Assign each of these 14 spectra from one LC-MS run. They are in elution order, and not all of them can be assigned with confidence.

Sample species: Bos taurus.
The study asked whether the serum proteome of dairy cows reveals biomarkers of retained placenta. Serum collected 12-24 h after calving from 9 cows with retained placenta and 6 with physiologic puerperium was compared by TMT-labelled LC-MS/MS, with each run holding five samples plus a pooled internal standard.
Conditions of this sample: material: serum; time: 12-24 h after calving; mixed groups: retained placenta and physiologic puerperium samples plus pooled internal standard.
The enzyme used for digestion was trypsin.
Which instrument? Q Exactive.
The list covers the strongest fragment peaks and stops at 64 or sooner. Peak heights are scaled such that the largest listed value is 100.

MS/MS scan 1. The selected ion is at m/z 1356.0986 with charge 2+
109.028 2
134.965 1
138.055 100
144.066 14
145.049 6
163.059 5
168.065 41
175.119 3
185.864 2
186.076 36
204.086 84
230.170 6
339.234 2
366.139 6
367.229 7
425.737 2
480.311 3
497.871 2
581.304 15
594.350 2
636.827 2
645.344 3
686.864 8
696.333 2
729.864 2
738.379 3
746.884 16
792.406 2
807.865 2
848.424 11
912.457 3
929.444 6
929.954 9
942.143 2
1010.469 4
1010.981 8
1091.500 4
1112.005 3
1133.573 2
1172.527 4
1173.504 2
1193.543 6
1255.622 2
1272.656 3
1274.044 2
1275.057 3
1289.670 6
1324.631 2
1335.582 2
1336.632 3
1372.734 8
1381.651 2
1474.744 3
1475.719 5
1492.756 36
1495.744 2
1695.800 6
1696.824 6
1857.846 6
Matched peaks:
y(1)	175.12
y(5)	581.30
y(6)	696.33
b(1)	367.23
b(2)	480.31
b(3)	594.35
a(1)	339.23
ox HexNAc fragment	138.06
ox HexNAc fragment	144.07
ox HexNAc-2H2O	168.07
ox HexNAc-H2O	186.08
ox HexNAc	204.09
ox HexHexNAc	366.14
Y0²⁺	645.34
Y1²⁺	746.88
Y2²⁺	848.42
Y3²⁺	929.44
Y4²⁺	1010.47
Y5²⁺	1091.50
Y0	1289.67
Y1	1492.76
whole tag	230.17
Assignment: (tmt)-HLN(HexNAc3Hex5)DTFSAR at M+2 (0.90)
Precursor neutral mass: 2710.183 Da (M+2 peak)

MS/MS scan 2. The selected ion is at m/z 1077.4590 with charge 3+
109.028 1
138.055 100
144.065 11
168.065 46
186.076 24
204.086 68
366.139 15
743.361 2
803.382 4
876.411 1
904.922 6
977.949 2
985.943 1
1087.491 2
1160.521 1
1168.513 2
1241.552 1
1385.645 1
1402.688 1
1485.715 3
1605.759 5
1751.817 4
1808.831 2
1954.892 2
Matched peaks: no ion series assigned
Assignment: no reliable match
Precursor neutral mass: 3229.355 Da

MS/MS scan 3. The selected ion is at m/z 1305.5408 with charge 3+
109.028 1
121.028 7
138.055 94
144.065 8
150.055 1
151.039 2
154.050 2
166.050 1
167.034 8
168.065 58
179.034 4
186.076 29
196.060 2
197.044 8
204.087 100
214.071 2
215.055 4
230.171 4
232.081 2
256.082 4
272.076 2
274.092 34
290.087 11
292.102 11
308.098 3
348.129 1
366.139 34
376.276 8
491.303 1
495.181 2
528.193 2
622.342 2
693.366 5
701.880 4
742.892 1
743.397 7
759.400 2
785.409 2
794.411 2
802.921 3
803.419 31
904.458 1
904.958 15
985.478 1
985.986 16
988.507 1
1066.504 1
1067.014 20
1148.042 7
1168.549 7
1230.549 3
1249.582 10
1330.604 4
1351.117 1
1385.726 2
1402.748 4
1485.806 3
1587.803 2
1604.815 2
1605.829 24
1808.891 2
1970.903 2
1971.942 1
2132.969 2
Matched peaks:
y(1)	376.28
y(2)	491.30
y(3)	622.34
y(4)	759.40
y(6)	988.51
ox HexNAc fragment	138.06
ox HexNAc fragment	144.07
ox HexNAc-2H2O	168.07
ox HexNAc-H2O	186.08
ox HexNAc	204.09
ox NeuAc-H2O	274.09
ox NeuGc-H2O	290.09
ox NeuAc	292.10
ox NeuGc	308.10
ox HexHexNAc	366.14
ox Hex2HexNAc	528.19
Y0²⁺	701.88
Y1²⁺	803.42
Y2²⁺	904.96
Y3²⁺	985.99
Y4²⁺	1067.01
Y5²⁺	1148.04
Y0	1402.75
Y1	1605.83
Y2	1808.89
whole tag	230.17
Assignment: (tmt)-N(HexNAc4Hex5NeuAc2NeuGc1)ATQHMDK(tmt) (0.90)
Mass error: -1.6 ppm | Precursor neutral mass: 3913.601 Da

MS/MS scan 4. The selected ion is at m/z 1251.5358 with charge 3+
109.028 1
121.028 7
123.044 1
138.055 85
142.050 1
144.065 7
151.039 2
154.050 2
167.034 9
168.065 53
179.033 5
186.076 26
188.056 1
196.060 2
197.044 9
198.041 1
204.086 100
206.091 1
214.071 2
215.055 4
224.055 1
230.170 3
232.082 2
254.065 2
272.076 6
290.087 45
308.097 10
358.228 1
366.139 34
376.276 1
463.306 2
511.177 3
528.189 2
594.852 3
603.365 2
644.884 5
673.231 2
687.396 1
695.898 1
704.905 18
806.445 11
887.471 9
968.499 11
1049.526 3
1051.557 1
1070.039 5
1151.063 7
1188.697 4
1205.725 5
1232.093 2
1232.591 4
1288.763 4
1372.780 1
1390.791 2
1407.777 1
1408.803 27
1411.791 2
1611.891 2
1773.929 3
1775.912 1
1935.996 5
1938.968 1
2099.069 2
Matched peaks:
y(1)	376.28
y(2)	463.31
b(1)	358.23
ox HexNAc fragment	138.06
ox HexNAc fragment	144.07
ox HexNAc-2H2O	168.07
ox HexNAc-H2O	186.08
ox HexNAc	204.09
ox NeuGc-H2O	290.09
ox NeuGc	308.10
ox HexHexNAc	366.14
ox Hex2HexNAc	528.19
Y0²⁺	603.37
Y1²⁺	704.91
Y2²⁺	806.45
Y3²⁺	887.47
Y4²⁺	968.50
Y5²⁺	1049.53
Y0	1205.73
Y1	1408.80
Y2	1611.89
Y3	1773.93
Y4	1936.00
whole tag	230.17
Assignment: (tmt)-QNGTLSK(tmt) plus an N-glycan near 2545 Da; its composition is open, taking the precursor as the M+2 isotope peak (0.90)
Precursor neutral mass: 3751.586 Da

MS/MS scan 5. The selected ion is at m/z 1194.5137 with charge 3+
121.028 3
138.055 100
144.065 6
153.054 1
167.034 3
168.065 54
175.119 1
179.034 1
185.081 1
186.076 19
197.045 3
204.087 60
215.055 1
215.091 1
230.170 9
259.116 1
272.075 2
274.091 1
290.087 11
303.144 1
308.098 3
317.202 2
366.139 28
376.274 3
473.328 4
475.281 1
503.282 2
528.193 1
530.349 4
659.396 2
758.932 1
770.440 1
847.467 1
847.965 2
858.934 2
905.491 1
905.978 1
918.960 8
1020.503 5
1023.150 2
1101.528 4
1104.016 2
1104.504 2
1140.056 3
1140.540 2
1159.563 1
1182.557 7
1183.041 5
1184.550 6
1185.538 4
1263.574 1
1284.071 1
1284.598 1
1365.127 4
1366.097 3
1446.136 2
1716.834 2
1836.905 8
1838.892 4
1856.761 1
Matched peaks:
y(1)	175.12
b(1)	317.20
b(2)	503.28
b(5)	770.44
b(8)	1101.53
ox HexNAc fragment	138.06
ox HexNAc fragment	144.07
ox HexNAc-2H2O	168.07
ox HexNAc-H2O	186.08
ox HexNAc	204.09
ox HexHexNAc	366.14
ox Hex2HexNAc	528.19
Y1²⁺	918.96
Y2²⁺	1020.50
Y4²⁺	1182.56
Y5²⁺	1263.57
Y1	1836.91
whole tag	230.17
Assignment: (tmt)-SWPAVGNC(cam)SSAIR carrying about 1947 Da of N-glycan of unsettled composition, taking the precursor as the M+1 isotope peak (0.90)
Precursor neutral mass: 3580.519 Da

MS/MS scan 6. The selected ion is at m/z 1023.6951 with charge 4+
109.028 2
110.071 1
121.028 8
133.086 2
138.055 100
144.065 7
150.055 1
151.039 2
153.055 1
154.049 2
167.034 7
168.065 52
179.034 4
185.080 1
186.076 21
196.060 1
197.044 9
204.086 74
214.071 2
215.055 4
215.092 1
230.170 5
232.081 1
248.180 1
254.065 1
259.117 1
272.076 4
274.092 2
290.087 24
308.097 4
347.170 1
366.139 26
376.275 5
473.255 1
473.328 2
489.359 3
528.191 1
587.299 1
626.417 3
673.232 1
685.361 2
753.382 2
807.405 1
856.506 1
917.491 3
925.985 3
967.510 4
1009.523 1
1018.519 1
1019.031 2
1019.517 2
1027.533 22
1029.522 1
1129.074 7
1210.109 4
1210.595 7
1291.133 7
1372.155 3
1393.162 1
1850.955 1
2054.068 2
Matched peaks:
y(1)	376.28
y(2)	489.36
y(3)	626.42
y(5)	856.51
b(2)	473.26
b(3)	587.30
ox HexNAc fragment	138.06
ox HexNAc fragment	144.07
ox HexNAc-2H2O	168.07
ox HexNAc-H2O	186.08
ox HexNAc	204.09
ox HexHexNAc	366.14
ox Hex2HexNAc	528.19
Y1³⁺	685.36
Y0²⁺	925.99
Y1²⁺	1027.53
Y2²⁺	1129.07
Y3²⁺	1210.11
Y4²⁺	1291.13
Y5²⁺	1372.16
Y1	2054.07
immonium H	110.07
whole tag	230.17
Assignment: (tmt)-NENFNFTEHLK(tmt) plus an N-glycan near 2239 Da; its composition is open, taking the precursor as the M+2 isotope peak (0.90)
Precursor neutral mass: 4090.751 Da

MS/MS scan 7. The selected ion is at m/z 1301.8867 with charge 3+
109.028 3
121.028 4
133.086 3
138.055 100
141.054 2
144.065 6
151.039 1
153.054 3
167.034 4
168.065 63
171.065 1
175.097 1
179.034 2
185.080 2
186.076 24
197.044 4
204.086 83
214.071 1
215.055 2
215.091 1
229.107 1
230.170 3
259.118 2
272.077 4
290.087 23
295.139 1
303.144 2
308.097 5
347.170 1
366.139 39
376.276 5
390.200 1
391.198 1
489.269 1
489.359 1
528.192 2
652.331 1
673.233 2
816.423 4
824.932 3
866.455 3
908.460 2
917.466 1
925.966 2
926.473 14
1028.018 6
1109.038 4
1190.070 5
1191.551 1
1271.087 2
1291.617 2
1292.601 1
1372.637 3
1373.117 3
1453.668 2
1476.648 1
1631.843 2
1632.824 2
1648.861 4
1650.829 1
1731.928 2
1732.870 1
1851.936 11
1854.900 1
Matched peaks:
y(1)	376.28
y(2)	489.36
b(1)	390.20
b(2)	489.27
b(3)	652.33
y(5)-NH3	866.46
ox HexNAc fragment	138.06
ox HexNAc fragment	144.07
ox HexNAc-2H2O	168.07
ox HexNAc-H2O	186.08
ox HexNAc	204.09
ox NeuGc-H2O	290.09
ox NeuGc	308.10
ox HexHexNAc	366.14
ox Hex2HexNAc	528.19
Y0²⁺	824.93
Y1²⁺	926.47
Y2²⁺	1028.02
Y3²⁺	1109.04
Y4²⁺	1190.07
Y5²⁺	1271.09
Y0	1648.86
Y1	1851.94
whole tag	230.17
Assignment: (tmt)-C(cam)VYN(HexNAc4Hex7NeuGc1)C(cam)SFIK(tmt) at M+1 (0.90)
Precursor neutral mass: 3902.638 Da (M+1 peak)

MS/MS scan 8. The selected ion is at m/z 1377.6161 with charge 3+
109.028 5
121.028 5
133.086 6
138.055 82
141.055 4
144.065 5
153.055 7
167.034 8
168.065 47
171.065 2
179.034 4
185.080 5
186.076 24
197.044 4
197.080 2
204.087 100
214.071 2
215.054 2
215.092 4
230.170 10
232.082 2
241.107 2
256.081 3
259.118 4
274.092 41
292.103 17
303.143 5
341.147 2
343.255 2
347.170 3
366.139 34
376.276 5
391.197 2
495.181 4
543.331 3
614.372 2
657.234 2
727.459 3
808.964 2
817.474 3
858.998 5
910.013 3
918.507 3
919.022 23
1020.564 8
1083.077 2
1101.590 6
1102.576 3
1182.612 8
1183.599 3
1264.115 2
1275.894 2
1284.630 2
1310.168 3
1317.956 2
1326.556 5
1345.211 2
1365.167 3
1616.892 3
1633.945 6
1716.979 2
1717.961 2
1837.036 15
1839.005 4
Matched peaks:
y(1)	376.28
b(1)	343.26
b(3)	543.33
b(4)	614.37
b(5)	727.46
ox HexNAc fragment	138.06
ox HexNAc fragment	144.07
ox HexNAc-2H2O	168.07
ox HexNAc-H2O	186.08
ox HexNAc	204.09
ox NeuAc-H2O	274.09
ox NeuAc	292.10
ox HexHexNAc	366.14
ox HexHexNAcNeuAc	657.23
Y0²⁺	817.47
Y1²⁺	919.02
Y2²⁺	1020.56
Y3²⁺	1101.59
Y4²⁺	1182.61
Y0	1633.95
Y1	1837.04
whole tag	230.17
Assignment: (tmt)-LAEALTTSQN(HexNAc4Hex5NeuAc3)K(tmt) at M+1 (0.90)
Precursor neutral mass: 4129.826 Da (M+1 peak)

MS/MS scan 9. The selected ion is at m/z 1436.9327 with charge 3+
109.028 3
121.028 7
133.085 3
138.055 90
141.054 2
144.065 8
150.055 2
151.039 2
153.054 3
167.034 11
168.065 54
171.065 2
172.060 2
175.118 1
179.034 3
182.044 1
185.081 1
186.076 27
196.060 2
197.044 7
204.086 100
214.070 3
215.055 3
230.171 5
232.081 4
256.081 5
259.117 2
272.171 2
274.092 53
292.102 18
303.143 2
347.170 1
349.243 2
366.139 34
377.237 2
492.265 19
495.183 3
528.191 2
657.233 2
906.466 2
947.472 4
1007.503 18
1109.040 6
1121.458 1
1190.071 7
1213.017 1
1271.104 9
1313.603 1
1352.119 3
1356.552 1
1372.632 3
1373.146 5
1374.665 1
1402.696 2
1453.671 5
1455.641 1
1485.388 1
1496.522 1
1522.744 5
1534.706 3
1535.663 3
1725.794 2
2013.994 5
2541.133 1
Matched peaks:
y(1)	175.12
y(2)	272.17
b(1)	377.24
b(2)	492.27
y(8)-H2O	947.47
b(12)-NH3	1522.74
a(1)	349.24
ox HexNAc fragment	138.06
ox HexNAc fragment	144.07
ox HexNAc-2H2O	168.07
ox HexNAc-H2O	186.08
ox HexNAc	204.09
ox NeuAc-H2O	274.09
ox NeuAc	292.10
ox HexHexNAc	366.14
ox Hex2HexNAc	528.19
ox HexHexNAcNeuAc	657.23
Y1²⁺	1007.50
Y2²⁺	1109.04
Y3²⁺	1190.07
Y4²⁺	1271.10
Y5²⁺	1352.12
Y1	2013.99
Y4	2541.13
whole tag	230.17
Assignment: (tmt)-FDPVTGEVN(HexNAc4Hex5NeuAc3)STYPR at M+2 (0.90)
Precursor neutral mass: 4307.776 Da (M+2 peak)

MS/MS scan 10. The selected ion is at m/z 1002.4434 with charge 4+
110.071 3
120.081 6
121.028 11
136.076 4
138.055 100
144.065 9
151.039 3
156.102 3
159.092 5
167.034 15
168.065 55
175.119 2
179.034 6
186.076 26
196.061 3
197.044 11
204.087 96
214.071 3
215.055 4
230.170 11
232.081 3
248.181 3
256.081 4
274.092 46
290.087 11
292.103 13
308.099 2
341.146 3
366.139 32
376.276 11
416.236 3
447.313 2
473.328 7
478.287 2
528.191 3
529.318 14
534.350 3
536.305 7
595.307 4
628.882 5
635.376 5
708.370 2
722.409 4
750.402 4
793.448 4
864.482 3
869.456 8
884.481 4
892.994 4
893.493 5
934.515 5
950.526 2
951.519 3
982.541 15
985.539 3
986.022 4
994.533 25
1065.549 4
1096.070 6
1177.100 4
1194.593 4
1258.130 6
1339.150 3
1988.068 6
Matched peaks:
y(1)	376.28
y(3)	534.35
b(2)	478.29
b(4)	722.41
b(5)	793.45
b(6)	864.48
b(7)	951.52
ox HexNAc fragment	138.06
ox HexNAc fragment	144.07
ox HexNAc-2H2O	168.07
ox HexNAc-H2O	186.08
ox HexNAc	204.09
ox NeuAc-H2O	274.09
ox NeuGc-H2O	290.09
ox NeuAc	292.10
ox NeuGc	308.10
ox HexHexNAc	366.14
ox Hex2HexNAc	528.19
Y0²⁺	892.99
Y1²⁺	994.53
Y2²⁺	1096.07
Y3²⁺	1177.10
Y4²⁺	1258.13
Y5²⁺	1339.15
Y1	1988.07
immonium F	120.08
immonium W	159.09
whole tag	230.17
Y0²⁺ isotope	893.49
Assignment: (tmt)-TFMLAASWN(HexNAc4Hex5NeuAc1NeuGc1)GTK(tmt) at M+1 (0.90)
Precursor neutral mass: 4005.744 Da (M+1 peak)

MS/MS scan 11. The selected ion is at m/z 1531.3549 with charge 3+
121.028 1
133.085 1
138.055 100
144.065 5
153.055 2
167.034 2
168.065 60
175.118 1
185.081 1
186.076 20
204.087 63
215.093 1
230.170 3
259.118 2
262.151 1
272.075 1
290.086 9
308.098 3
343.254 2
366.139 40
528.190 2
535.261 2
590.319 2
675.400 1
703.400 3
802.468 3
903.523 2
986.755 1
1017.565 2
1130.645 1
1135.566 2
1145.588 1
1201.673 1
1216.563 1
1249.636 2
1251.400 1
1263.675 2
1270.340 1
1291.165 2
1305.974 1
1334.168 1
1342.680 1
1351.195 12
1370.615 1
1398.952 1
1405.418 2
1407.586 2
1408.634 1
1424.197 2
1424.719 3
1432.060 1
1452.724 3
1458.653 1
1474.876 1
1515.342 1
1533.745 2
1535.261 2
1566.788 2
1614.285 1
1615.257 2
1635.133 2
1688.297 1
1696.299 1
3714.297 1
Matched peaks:
y(1)	175.12
y(2)	262.15
y(4)	535.26
b(1)	343.25
b(3)	590.32
b(4)	703.40
b(5)	802.47
b(6)	903.52
b(7)	1017.57
b(8)	1130.65
b(9)	1201.67
b(12)	1566.79
ox HexNAc fragment	138.06
ox HexNAc fragment	144.07
ox HexNAc-2H2O	168.07
ox HexNAc-H2O	186.08
ox HexNAc	204.09
ox HexHexNAc	366.14
ox Hex2HexNAc	528.19
Y0²⁺	1249.64
Y1²⁺	1351.20
Y1+Fuc²⁺	1424.20
Y2²⁺	1452.72
Y3²⁺	1533.75
whole tag	230.17
Assignment: (tmt)-LSC(cam)LVTNLASYDGLNISWSR plus an N-glycan near 2093 Da; its composition is open, taking the precursor as the M+1 isotope peak (0.90)
Precursor neutral mass: 4591.043 Da

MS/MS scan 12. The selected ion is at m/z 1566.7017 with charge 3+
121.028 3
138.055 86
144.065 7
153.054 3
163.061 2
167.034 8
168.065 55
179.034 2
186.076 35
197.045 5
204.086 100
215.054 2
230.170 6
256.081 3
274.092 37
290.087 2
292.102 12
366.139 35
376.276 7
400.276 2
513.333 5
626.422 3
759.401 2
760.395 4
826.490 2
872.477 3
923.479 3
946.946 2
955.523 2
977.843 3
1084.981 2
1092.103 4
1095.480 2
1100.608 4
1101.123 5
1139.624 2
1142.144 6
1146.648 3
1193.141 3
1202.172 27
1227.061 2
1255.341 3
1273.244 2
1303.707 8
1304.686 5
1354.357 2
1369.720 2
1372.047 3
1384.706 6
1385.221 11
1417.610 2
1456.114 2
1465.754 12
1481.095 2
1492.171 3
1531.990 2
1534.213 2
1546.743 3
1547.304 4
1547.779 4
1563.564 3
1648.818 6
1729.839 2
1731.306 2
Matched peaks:
y(1)	376.28
y(2)	513.33
y(3)	626.42
y(5)	826.49
y(6)	955.52
y(13)²⁺	872.48
b(2)	400.28
ox HexNAc fragment	138.06
ox HexNAc fragment	144.07
ox HexNAc-2H2O	168.07
ox HexNAc-H2O	186.08
ox HexNAc	204.09
ox NeuAc-H2O	274.09
ox NeuAc	292.10
ox HexHexNAc	366.14
Y3³⁺	923.48
Y0²⁺	1100.61
Y1²⁺	1202.17
Y2²⁺	1303.71
Y3²⁺	1384.71
Y4²⁺	1465.75
whole tag	230.17
Assignment: (tmt)-GLGFN(HexNAc4Hex5NeuAc3)LTELAEAEIHK(tmt) at M+2 (0.90)
Precursor neutral mass: 4697.083 Da (M+2 peak)

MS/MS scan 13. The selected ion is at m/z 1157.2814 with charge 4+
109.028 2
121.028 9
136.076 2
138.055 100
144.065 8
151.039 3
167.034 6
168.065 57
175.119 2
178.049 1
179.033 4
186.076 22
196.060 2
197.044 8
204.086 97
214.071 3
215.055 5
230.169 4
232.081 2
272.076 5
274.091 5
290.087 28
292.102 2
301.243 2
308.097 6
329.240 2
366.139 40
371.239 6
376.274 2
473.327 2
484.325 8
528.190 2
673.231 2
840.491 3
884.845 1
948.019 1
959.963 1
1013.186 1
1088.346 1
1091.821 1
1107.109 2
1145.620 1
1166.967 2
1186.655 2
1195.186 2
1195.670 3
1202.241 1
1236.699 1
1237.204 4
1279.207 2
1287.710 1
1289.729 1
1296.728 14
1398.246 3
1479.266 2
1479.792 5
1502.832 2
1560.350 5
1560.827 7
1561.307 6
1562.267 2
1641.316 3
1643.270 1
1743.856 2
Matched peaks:
y(1)	175.12
y(3)	371.24
y(4)	484.33
y(7)	840.49
y(13)	1502.83
b(1)	329.24
a(1)	301.24
ox HexNAc fragment	138.06
ox HexNAc fragment	144.07
ox HexNAc-2H2O	168.07
ox HexNAc-H2O	186.08
ox HexNAc	204.09
ox NeuGc-H2O	290.09
ox NeuGc	308.10
ox HexHexNAc	366.14
ox Hex2HexNAc	528.19
Y0²⁺	1195.19
Y1²⁺	1296.73
Y2²⁺	1398.25
Y3²⁺	1479.27
Y5²⁺	1641.32
whole tag	230.17
Assignment: (tmt)-VTNETLTLTFTVLQDIPVR with an N-glycan of about 2237 Da, composition not settled (0.90)
Precursor neutral mass: 4625.096 Da

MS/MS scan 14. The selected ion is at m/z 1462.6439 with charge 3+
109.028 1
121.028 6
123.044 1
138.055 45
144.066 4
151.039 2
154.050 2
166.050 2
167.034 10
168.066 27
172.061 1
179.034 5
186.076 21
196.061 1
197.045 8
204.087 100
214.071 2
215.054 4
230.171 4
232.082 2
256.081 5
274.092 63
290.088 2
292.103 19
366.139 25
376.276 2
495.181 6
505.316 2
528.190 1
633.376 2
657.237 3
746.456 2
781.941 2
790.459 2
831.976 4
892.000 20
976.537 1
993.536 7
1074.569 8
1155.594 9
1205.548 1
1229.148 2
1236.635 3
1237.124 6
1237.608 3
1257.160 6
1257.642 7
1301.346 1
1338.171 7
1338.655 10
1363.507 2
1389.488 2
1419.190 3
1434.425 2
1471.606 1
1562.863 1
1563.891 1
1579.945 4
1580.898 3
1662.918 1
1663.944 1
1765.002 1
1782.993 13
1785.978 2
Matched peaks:
y(1)	376.28
y(2)	505.32
y(3)	633.38
y(4)	746.46
y(6)	976.54
ox HexNAc fragment	138.06
ox HexNAc fragment	144.07
ox HexNAc-2H2O	168.07
ox HexNAc-H2O	186.08
ox HexNAc	204.09
ox NeuAc-H2O	274.09
ox NeuAc	292.10
ox HexHexNAc	366.14
ox Hex2HexNAc	528.19
ox HexHexNAcNeuAc	657.24
Y0²⁺	790.46
Y1²⁺	892.00
Y2²⁺	993.54
Y3²⁺	1074.57
Y4²⁺	1155.59
Y5²⁺	1236.64
Y1	1782.99
whole tag	230.17
Assignment: (tmt)-FN(HexNAc6Hex8NeuAc1)LTEIQEK(tmt) (0.90)
Mass error: +3.0 ppm | Precursor neutral mass: 4384.910 Da